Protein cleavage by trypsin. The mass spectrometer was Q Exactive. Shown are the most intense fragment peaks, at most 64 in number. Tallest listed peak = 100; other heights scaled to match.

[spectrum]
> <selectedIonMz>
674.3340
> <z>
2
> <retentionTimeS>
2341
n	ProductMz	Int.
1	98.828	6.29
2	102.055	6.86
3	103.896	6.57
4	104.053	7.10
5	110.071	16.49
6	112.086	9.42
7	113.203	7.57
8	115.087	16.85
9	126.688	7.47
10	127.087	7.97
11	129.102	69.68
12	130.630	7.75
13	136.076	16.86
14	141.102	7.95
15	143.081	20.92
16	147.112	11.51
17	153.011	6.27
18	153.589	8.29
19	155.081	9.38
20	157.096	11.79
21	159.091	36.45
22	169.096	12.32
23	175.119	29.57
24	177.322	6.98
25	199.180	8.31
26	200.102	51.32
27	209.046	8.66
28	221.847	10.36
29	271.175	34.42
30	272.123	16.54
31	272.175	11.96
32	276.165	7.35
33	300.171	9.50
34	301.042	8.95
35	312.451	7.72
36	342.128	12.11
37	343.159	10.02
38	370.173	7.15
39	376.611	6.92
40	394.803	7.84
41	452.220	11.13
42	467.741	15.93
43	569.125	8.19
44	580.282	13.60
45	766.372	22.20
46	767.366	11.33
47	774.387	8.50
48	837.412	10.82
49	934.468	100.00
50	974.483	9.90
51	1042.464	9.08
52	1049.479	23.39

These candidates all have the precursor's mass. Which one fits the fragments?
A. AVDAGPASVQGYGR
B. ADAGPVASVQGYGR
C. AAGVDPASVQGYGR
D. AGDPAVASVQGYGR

Chosen: C (AAGVDPASVQGYGR).

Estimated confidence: very high
Identified fragments: 112.086 -> imm. R-NH3, 115.087 -> a_2, 136.076 -> imm. Y, 143.081 -> b_2, 175.119 -> y_1, 200.102 -> b_3, 272.123 -> internal-GVD, 343.159 -> internal-AGVD, 452.220 -> y_4, 467.741 -> y_9++, 580.282 -> y_5, 766.372 -> y_7, 837.412 -> y_8, 934.468 -> y_9